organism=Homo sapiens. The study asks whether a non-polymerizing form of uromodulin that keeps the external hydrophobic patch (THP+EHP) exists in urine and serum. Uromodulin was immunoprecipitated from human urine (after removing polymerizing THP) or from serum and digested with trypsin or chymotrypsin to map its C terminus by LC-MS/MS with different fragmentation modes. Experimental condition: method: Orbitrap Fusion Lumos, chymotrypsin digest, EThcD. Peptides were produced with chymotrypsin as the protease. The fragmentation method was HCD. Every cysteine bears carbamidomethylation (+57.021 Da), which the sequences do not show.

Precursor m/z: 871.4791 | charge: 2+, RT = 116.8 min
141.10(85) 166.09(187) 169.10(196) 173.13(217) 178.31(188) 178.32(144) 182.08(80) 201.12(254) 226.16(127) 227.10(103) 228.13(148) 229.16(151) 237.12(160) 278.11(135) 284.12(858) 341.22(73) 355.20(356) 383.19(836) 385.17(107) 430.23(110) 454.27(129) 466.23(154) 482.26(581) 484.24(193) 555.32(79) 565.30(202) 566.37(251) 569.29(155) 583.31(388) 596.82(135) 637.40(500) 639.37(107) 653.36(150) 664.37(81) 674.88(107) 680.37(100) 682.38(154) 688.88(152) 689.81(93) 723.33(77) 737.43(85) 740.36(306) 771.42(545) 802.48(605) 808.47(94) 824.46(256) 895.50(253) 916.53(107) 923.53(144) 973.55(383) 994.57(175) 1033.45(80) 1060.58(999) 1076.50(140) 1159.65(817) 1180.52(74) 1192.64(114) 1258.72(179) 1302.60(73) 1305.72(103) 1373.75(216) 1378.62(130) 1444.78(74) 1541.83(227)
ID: VTPADVVSGNPKLNLAF, probability 99%
Mods: none; Elemental formula: C79H128N20O24; Calculated mass: 1740.9410 Da; Mass error: +1.5 ppm; Matched intensity: 70%; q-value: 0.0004; Observed mass: 1740.944 Da; Order not shown by the fragments: V1-T2, P11-L15
Peaks accounted for: y(1) +F (166.09), y(2) +A (237.12), y(7) (802.48), y(8) +N (916.53), y(9) +G (973.55), y(10) +S (1060.58), y(11) +V (1159.65), y(12) +V (1258.72), y(13) +D (1373.75), y(14) +A (1444.78), y(15) +P (1541.83), y(15)²⁺ (771.42), b(2) +VT (201.12), b(5) +PAD (484.24), b(6) +V (583.31), b(7) +V (682.38), b(5)-H2O (466.23), b(6)-H2O (565.30), b(7)-H2O (664.37), a(2) (173.13), a(6) (555.32), internal PA-CO (141.10), internal PA (169.10), internal PK (226.16), internal LN (228.13), internal PAD (284.12), internal LNL (341.22), internal PADV (383.19), internal TPAD (385.17), internal PADVV (482.26), internal PKLNL (566.37), internal PADVVS (569.29), internal PKLNLA (637.40)